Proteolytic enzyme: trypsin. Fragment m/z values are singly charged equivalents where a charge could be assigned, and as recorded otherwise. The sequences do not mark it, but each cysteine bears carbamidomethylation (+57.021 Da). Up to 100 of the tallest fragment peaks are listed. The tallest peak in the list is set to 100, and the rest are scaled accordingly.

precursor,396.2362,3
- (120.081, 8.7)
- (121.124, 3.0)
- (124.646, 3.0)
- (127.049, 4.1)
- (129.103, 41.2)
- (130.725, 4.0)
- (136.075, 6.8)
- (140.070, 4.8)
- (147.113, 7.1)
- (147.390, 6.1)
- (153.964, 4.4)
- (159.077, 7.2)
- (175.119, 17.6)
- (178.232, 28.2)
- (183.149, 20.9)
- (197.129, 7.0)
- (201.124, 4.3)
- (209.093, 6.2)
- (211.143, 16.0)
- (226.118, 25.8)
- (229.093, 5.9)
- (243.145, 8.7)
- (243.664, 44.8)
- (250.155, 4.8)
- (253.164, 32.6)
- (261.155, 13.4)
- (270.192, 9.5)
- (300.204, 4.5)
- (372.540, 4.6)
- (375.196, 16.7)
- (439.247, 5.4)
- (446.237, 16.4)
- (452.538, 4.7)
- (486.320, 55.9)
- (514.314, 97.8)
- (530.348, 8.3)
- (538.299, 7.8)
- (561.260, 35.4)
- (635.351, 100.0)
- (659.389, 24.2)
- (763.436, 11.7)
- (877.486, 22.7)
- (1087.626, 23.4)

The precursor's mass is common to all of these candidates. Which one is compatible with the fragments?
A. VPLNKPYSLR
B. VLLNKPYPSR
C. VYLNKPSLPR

Final answer: A, VPLNKPYSLR.

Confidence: 0.99
Marked peaks: {"635.351": "y5", "1087.626": "y9", "877.486": "y7", "175.119": "y1", "763.436": "y6", "270.192": "y2-H2O", "538.299": "y4", "197.129": "b2", "136.075": "immonium Y", "439.247": "y7++"}